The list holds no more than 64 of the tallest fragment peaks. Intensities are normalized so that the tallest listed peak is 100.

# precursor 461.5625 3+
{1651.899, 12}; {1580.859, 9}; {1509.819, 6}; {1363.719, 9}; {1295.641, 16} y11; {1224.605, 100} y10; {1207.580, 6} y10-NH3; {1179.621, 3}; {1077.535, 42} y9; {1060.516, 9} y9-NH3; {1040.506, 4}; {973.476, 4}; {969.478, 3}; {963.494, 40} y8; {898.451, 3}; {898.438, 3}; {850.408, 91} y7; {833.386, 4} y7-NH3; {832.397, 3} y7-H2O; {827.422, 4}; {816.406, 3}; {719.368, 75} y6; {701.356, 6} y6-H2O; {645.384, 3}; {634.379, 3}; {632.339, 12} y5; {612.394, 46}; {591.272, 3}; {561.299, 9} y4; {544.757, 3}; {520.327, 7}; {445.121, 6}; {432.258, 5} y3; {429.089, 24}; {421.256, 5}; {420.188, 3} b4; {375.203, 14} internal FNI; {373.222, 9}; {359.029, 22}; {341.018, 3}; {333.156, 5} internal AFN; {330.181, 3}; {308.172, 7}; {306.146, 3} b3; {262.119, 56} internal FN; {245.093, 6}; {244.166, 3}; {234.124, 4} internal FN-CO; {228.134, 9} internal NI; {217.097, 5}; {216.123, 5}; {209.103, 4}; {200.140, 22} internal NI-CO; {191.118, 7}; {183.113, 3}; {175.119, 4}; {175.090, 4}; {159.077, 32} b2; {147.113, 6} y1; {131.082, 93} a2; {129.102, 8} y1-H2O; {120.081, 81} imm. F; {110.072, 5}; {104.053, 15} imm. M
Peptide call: SAFNIMSAEREK
Confidence: 0.99
Calculated monoisotopic mass: 1381.6660 Da
Error: -0.2 ppm
Explained intensity: 75%
Bond coverage: 10 of 11

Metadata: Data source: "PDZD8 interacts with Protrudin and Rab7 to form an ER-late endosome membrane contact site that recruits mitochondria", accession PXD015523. Derived from Homo sapiens. Proteins were digested with trypsin. Instrument: Q Exactive Plus. Processing: isotope clusters collapsed and converted to charge 1; other peaks left as measured.